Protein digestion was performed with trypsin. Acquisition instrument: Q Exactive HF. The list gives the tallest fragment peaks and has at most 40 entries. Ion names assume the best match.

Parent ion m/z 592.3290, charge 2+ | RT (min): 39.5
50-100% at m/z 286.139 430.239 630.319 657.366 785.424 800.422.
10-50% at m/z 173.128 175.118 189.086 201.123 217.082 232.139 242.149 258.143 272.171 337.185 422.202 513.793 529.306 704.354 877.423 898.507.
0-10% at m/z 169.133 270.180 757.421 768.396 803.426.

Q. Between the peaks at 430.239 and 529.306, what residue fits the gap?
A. The gap comes to 99.067. The residue that fits is valine (V), residue mass 99.068.

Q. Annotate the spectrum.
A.
y1 +R: 175.118
y2 +P: 272.171
y4 +GT: 430.239
y5 +V: 529.306
y6 +Q: 657.366
y7 +Q: 785.424
y8 +L: 898.507
b3 +DGI: 286.139
y7-NH3: 768.396
a3: 258.143
internal LQ: 242.149

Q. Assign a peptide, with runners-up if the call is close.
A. DGILQQVGTPR
Confidence: confident
Alternatives: none close

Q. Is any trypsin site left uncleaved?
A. Zero.